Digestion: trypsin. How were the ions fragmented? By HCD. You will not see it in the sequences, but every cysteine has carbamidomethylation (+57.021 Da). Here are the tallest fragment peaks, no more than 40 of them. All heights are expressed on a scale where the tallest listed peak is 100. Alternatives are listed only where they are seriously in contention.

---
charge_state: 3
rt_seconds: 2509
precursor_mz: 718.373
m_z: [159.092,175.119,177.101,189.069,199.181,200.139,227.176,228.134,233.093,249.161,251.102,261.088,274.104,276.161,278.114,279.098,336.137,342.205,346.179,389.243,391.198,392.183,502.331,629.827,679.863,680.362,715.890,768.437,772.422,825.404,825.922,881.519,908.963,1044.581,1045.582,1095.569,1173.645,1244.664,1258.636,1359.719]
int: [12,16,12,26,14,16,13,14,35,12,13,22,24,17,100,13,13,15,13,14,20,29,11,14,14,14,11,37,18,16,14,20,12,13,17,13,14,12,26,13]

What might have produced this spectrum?
YNLLDYIYNNHDILLEK 99%

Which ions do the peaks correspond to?
261.088: b2-17
276.161: y2
278.114: b2
342.205: int. LLD
389.243: y3
391.198: b3
392.183: int. LDY
502.331: y4
629.827: y10(2+)
825.404: y13(2+)
1095.569: y9
1258.636: y10

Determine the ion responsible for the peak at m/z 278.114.
The annotation at m/z 278.114 is b2, which stands for the first 2 residues (YN), charge 1+.

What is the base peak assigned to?
m/z 278.114 is assigned as b2, that is, the first 2 residues (YN), charge 1+.

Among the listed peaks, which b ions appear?
b2 and b3.